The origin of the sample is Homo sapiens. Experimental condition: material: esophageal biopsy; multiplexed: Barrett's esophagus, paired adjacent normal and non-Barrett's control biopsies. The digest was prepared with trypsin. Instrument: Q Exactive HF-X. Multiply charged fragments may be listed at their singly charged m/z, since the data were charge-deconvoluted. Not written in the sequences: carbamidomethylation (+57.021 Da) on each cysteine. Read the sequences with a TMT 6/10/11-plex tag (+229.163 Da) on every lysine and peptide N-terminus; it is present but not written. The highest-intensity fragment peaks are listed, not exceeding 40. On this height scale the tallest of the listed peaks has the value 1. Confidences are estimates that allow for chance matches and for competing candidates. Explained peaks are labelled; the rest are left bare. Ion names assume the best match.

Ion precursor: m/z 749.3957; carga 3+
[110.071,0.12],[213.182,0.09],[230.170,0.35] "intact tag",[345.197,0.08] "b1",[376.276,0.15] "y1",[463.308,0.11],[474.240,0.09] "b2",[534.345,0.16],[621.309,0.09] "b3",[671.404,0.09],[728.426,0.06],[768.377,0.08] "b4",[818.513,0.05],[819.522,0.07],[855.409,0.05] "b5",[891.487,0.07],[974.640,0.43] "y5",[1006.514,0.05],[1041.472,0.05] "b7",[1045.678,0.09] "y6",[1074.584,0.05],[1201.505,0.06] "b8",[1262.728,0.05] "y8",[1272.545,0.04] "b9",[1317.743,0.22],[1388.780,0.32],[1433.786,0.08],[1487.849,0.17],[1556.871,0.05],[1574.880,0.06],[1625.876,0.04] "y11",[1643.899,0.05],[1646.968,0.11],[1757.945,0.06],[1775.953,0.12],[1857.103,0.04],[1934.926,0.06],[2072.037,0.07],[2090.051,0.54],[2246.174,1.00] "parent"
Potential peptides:
#1 DEFFSEGCAPGSKK (very high)
Chemical formula: C91[13C]12H159N20[15N]3O30S | Calculated monoisotopic mass: 2245.1658 Da | Mass error: -0.2 ppm | Share of listed intensity explained: 48% | Cleavages seen: 10 of 13 | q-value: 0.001 | Taxon: Homo sapiens | Observed mass: 2245.165 Da | Residues whose order the peaks leave open: P10-K13